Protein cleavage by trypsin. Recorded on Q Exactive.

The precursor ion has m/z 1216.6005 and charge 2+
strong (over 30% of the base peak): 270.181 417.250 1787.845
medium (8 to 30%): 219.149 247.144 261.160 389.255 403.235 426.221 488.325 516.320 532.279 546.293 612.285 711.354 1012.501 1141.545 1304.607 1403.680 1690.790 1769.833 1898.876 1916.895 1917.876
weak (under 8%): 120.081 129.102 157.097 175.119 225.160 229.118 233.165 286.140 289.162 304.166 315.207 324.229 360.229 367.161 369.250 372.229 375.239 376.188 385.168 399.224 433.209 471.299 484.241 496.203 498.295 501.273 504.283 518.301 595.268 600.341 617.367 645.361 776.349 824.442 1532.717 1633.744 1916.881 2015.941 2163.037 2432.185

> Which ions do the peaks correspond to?
175.119 y1 +R | 289.162 y2 +N | 426.221 y3 +H | 612.285 y5 +GE | 711.354 y6 +V | 824.442 y7 +I | 1012.501 y9 +GM | 1141.545 y10 +E | 1304.607 y11 +Y | 1403.680 y12 +V | 1532.717 y13 +E | 1690.790 y15 +GT | 1787.845 y16 +P | 1916.881 y17 +E | 2015.941 y18 +V | 2163.037 y19 +F | 157.097 b2 +GV | 270.181 b3 +I | 417.250 b4 +F | 516.320 b5 +V | 645.361 b6 +E | 1769.833 y16-18 | 1898.876 y17-18 | 129.102 a2 | 389.255 a4 | 488.325 a5 | 617.367 a6 | 2432.185 parent | 219.149 int(FV-28) | 229.118 int(VE) | 233.165 int(IF-28) | 247.144 int(FV) | 261.160 int(IF) | 286.140 int(VGE) | 360.229 int(VIF) | 376.188 int(FVE) | 399.224 int(IVGE) | 484.241 int(PGTEV) | 120.081 immonium F

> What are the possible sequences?
GVIFVEPGTEVYEGMIVGEHNR
Probability: 99%

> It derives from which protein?
Large ribosomal subunit assembly factor BipA (bipA, O07631), residues 510 to 531.

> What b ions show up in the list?
b2, b3, b4, b5 and b6.